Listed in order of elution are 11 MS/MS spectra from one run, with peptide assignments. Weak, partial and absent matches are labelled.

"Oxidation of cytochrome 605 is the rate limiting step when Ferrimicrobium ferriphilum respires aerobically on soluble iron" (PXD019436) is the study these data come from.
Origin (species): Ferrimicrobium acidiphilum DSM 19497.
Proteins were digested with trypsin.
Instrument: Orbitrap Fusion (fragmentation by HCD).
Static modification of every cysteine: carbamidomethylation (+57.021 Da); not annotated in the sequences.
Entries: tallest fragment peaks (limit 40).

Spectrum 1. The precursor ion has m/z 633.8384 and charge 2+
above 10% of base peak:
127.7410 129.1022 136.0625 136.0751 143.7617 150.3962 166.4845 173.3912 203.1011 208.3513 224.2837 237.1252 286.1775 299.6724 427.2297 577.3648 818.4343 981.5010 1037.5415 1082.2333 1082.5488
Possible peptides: {"LATYNNLTQTK": "90%"}
Precursor mass error: +0.5 ppm
Bond coverage: 3 of 10
Protein's organism: Ferrimicrobium acidiphilum
Interpreted peaks:
* 1082.5488 = y9
* 818.4343 = y7
* 981.5010 = y8
* 286.1775 = b3
* 129.1022 = y1-18
* 136.0751 = Imm-Y

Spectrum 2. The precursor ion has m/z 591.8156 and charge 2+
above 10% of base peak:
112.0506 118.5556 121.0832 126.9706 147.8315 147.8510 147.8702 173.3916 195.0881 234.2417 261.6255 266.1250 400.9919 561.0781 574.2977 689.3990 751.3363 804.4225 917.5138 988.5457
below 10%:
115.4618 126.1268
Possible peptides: {"GHALDGSGISLR": "90%"}
Precursor mass error: +1.2 ppm
Bond coverage: 4 of 11
Protein's organism: Ferrimicrobium acidiphilum
Interpreted peaks:
* 988.5457 = y10
* 195.0881 = b2
* 917.5138 = y9
* 266.1250 = b3
* 804.4225 = y8
* 689.3990 = y7

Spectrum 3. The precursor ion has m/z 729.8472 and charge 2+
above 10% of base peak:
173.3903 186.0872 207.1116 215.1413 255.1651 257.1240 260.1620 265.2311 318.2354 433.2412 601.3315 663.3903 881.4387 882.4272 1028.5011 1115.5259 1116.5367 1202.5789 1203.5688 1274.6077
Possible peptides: {"ANASSFGYN[+0.9840]LAQSK": "80%"}
Interpreted peaks:
* 881.4387 = y8
* 186.0872 = b2
* 1116.5367 = y10+i
* 1202.5789 = y11
* 1115.5259 = y10
* 1028.5011 = y9
* 257.1240 = b3
* 433.2412 = y4

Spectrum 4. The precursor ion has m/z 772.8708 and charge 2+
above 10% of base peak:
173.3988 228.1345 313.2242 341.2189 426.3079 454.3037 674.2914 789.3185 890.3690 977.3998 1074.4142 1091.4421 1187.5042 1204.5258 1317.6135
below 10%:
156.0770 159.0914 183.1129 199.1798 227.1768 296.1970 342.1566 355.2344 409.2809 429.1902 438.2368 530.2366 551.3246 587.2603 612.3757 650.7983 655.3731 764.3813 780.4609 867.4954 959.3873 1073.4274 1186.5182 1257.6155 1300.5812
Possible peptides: {"WTEEMSPAPGLPTK picked at isotope +1": "35%"}
Interpreted peaks:
* 867.4954 = y9
* 780.4609 = y8
* 612.3757 = y6
* 159.0914 = Imm-W

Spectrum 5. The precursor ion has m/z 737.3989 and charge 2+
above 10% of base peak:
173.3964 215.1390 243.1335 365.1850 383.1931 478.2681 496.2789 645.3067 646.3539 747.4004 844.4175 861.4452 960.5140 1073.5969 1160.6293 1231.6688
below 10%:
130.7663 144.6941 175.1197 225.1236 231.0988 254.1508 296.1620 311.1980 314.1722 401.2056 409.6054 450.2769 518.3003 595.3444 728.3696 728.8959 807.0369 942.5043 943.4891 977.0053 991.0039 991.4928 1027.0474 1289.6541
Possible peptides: {"ELASLVNTQTIQ[+0.9840]R": "90%"}
Precursor mass error: -0.2 ppm
Bond coverage: 9 of 12
Protein's organism: Ferrimicrobium acidiphilum
Interpreted peaks:
* 861.4452 = y7
* 960.5140 = y8
* 1160.6293 = y10
* 1231.6688 = y11
* 1073.5969 = y9
* 215.1390 = a2
* 747.4004 = y6
* 496.2789 = b5-18
* 383.1931 = b4-18
* 844.4175 = y7-17
* 243.1335 = b2
* 646.3539 = y5
* 943.4891 = y8-17
* 314.1722 = b3
* 401.2056 = b4
* 296.1620 = b3-18
* 518.3003 = y4
* 595.3444 = b6-18
* 942.5043 = y8-18
* 175.1197 = y1
* 225.1236 = b2-18

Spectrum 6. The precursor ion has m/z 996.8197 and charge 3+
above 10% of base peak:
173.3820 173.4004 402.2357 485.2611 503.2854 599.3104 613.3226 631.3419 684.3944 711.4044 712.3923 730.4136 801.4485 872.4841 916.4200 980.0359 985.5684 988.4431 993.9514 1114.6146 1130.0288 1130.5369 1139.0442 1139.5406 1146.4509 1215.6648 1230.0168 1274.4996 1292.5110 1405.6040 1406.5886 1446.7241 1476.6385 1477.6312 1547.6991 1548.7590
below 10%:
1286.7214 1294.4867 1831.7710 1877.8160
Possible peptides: {"LLEQ[+0.9840]AGVPSSNAN[+0.9840]SATCATELAAVQTPTGK": "45%", "LLEQ[+0.9840]AGVPSSN[+0.9840]ANSATCATELAAVQTPTGK": "40%"}
Protein's organism: Ferrimicrobium acidiphilum
Interpreted peaks for the leading candidate:
* 712.3923 = b7
* 872.4841 = y9
* 1139.5406 = y23^2+i
* 801.4485 = y8
* 730.4136 = y7
* 402.2357 = y4
* 985.5684 = y10
* 1139.0442 = y23^2
* 503.2854 = y5
* 1130.5369 = y23-17^2
* 684.3944 = a7
* 631.3419 = y6
* 1215.6648 = y12
* 1114.6146 = y11
* 613.3226 = b6
* 1130.0288 = y23-18^2
* 485.2611 = b4
* 1446.7241 = y14

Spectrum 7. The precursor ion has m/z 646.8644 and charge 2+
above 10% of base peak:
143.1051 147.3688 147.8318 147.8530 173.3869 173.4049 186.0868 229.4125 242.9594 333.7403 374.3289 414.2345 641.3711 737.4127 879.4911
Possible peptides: {"GQIDPIIAAPVAAG": "60%"}
Interpreted peaks:
* 879.4911 = b9
* 737.4127 = b7
* 414.2345 = y5
* 186.0868 = b2

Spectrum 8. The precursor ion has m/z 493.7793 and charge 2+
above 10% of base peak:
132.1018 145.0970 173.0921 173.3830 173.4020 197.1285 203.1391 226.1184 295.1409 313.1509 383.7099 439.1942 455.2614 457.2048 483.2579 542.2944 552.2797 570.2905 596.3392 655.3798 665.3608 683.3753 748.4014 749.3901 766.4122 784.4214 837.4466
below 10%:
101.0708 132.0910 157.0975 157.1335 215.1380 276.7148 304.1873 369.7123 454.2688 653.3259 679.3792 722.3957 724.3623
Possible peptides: {"SPQSGLLTAL": "99%"}
Precursor mass error: -0.4 ppm
Bond coverage: 6 of 9
Interpreted peaks:
* 132.1018 = y1
* 203.1391 = y2
* 570.2905 = b6
* 766.4122 = b8-18
* 683.3753 = b7
* 552.2797 = b6-18
* 173.0921 = int. TA
* 542.2944 = a6
* 784.4214 = b8
* 226.1184 = int. PQ
* 483.2579 = int. PQSGL
* 145.0970 = int. TA-28
* 596.3392 = int. PQSGLL
* 457.2048 = b5
* 313.1509 = b3
* 665.3608 = b7-18
* 295.1409 = b3-18
* 837.4466 = b9-18
* 197.1285 = int. LT-18
* 439.1942 = b5-18
* 655.3798 = a7
* 101.0708 = Imm-Q
* 304.1873 = y3
* 215.1380 = int. LT
* 157.0975 = a2

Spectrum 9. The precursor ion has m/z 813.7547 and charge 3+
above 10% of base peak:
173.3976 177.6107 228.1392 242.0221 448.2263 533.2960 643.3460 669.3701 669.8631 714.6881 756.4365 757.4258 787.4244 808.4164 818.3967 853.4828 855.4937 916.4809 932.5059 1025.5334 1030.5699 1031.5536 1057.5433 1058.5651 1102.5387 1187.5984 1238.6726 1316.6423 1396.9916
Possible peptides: {"RGATLSGPIDGVNVGQ[+0.9840]EVEDVLGR": "85%"}
Precursor mass error: +0.9 ppm
Bond coverage: 7 of 23
Protein's organism: Ferrimicrobium acidiphilum
Interpreted peaks:
* 1102.5387 = y10
* 643.3460 = b7
* 1025.5334 = b11
* 916.4809 = y8
* 669.3701 = b14^2
* 1238.6726 = b13
* 818.3967 = b17-17^2
* 787.4244 = y7
* 853.4828 = b9

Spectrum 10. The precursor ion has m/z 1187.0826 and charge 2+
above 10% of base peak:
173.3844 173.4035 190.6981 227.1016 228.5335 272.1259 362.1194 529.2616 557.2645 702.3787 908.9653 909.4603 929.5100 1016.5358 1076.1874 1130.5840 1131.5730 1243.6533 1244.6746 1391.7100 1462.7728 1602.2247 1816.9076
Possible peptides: {"GDLDGVPEQAFLN[+0.9840]SGGIEDVLAR": "80%"}
Interpreted peaks:
* 1816.9076 = y17
* 909.4603 = y17^2+i
* 1244.6746 = y12
* 908.9653 = y17^2
* 929.5100 = y9
* 1016.5358 = y10
* 1131.5730 = y11
* 1391.7100 = y13
* 1462.7728 = y14
* 702.3787 = y6
* 557.2645 = b6
* 529.2616 = a6
* 272.1259 = int. DGV
* 227.1016 = int. PE

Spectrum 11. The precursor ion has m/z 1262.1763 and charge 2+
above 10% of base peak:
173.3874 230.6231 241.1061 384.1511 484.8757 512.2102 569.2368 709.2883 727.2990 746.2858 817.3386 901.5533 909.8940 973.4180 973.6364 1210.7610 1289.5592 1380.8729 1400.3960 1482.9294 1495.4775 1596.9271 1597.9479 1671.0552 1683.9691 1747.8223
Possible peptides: {"TN[-17.0265]GQQGGTLSDTGLPVIILWTLGAK": "25%", "TNGQ[-17.0265]QGGTLSDTGLPVIILWTLGAK": "10%"}
Interpreted peaks for the leading candidate:
* 1210.7610 = y11
* 1683.9691 = y16
* 709.2883 = b8-18
* 512.2102 = b5
* 384.1511 = b4
* 569.2368 = b6
* 1380.8729 = y13
* 901.5533 = y8
* 727.2990 = b8
* 1596.9271 = y15